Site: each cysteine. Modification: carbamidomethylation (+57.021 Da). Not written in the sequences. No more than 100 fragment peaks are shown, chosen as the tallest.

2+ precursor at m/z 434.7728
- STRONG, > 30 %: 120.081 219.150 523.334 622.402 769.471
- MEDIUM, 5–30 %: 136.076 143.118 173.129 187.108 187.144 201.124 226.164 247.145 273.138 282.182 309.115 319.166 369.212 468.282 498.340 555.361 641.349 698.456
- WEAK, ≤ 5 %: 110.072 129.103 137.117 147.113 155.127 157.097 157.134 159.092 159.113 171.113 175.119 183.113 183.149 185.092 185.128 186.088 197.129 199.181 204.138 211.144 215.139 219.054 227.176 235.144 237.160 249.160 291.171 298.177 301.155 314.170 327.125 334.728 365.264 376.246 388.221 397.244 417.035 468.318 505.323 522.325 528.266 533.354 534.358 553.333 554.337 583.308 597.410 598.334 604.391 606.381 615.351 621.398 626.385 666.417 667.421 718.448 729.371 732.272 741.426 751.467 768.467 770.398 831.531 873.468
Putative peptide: VFVSPLAK[Label:13C(6)15N(2)] (confidence 0.98)
Chemical formula: C36[13C]6H69N7[15N]2O10
Theoretical neutral mass: 867.5309 Da
Precursor error: +0.1 ppm
Cleavages seen: 5 of 7
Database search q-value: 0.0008
Protein match: Dihydrolipoyllysine-residue acetyltransferase component of pyruvate dehydrogenase complex, mitochondrial (DLAT, P10515)
Order not fixed by the main ion series: S4-L6
Fragment annotation:
155.127,y1
226.164,y2
523.334,y5
622.402,y6
769.471,y7
247.145,b2
137.117,y1-H2O
505.323,y5-H2O
604.391,y6-H2O
751.467,y7-H2O
219.150,a2
157.097,internal-SP-CO
157.134,internal-LA-CO
159.113,internal-VS-CO
183.149,internal-PL-CO
185.092,internal-SP
185.128,internal-LA
187.108,internal-VS
211.144,internal-PL
282.182,internal-PLA
298.177,internal-SPL
369.212,internal-SPLA
397.244,internal-VSPL
120.081,imm(F)

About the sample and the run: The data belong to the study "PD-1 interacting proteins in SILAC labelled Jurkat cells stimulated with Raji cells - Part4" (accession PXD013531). In terms of species, the sample is from Homo sapiens. The sample was digested using trypsin. Run on Orbitrap Fusion Lumos. Charge deconvolution was applied to those fragments whose charge was readable.